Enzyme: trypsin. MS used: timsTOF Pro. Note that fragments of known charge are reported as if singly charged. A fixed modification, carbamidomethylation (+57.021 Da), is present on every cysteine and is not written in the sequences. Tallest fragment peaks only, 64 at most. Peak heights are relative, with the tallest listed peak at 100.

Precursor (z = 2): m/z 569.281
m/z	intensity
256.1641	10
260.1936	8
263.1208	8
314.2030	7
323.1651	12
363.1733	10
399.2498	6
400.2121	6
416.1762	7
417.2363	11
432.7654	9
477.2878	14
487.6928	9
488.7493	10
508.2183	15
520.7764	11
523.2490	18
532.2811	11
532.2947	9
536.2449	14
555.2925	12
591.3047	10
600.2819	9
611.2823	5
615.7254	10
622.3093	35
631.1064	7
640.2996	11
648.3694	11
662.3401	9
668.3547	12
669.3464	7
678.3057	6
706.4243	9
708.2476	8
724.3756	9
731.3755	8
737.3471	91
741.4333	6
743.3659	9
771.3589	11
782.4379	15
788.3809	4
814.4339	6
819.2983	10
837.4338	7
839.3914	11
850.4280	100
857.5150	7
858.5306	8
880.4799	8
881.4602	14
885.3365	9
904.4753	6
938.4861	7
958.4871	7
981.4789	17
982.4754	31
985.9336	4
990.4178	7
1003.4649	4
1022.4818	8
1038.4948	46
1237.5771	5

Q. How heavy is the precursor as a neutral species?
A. 1136.547 Da, where the mass equals 2 times (m/z − 1.00728).

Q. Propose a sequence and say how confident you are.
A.
  VGMLDVNFDK: 99%

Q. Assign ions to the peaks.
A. 850.43 is y7 | 737.35 is y6 | 1038.49 is y9 | 622.31 is y5 | 523.25 is y4 | 981.48 is y8